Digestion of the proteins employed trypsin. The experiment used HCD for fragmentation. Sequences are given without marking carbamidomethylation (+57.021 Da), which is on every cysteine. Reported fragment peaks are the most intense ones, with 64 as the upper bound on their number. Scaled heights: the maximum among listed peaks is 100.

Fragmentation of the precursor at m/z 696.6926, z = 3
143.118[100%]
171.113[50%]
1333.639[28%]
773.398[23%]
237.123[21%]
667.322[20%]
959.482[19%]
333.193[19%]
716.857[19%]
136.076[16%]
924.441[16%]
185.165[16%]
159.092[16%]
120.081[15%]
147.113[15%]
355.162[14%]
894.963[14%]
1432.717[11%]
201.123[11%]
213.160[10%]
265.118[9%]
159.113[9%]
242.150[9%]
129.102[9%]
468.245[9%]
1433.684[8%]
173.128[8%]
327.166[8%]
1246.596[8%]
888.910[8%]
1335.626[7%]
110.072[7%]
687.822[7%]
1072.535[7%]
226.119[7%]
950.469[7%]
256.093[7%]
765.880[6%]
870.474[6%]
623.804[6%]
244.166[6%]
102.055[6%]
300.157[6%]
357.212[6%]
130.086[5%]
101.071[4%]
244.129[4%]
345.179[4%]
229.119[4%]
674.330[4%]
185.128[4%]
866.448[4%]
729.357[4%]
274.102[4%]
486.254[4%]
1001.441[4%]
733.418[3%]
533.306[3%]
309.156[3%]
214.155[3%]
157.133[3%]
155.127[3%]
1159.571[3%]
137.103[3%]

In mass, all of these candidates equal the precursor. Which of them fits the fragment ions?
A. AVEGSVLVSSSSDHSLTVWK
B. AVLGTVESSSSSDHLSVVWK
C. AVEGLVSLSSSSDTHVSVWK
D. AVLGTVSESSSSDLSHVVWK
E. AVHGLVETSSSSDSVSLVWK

A

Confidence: 99%
Peak assignments:
| m/z | ion |
|---|---|
| 102.055 | E immonium |
| 110.072 | H immonium |
| 129.102 | y1-H2O |
| 130.086 | y1-NH3 |
| 143.118 | a2 |
| 147.113 | y1 |
| 159.092 | W immonium |
| 171.113 | b2 |
| 173.128 | internal-SL-CO |
| 185.165 | internal-VL-CO |
| 201.123 | internal-SL |
| 213.160 | internal-VL |
| 226.119 | internal-GSV-H2O |
| 229.119 | internal-VE |
| 244.129 | internal-GSV |
| 256.093 | internal-EGS-H2O |
| 274.102 | internal-EGS |
| 300.157 | b3 |
| 333.193 | y2 |
| 357.212 | internal-GSVL |
| 533.306 | y4 |
| 623.804 | y11^2 |
| 667.322 | y12^2 |
| 716.857 | y13^2 |
| 733.418 | y6 |
| 773.398 | y14^2 |
| 866.448 | y16^2 |
| 870.474 | y7 |
| 894.963 | y17^2 |
| 950.469 | y18-H2O^2 |
| 959.482 | y18^2 |
| 1072.535 | y9 |
| 1159.571 | y10 |
| 1246.596 | y11 |
| 1333.639 | y12 |
| 1432.717 | y13 |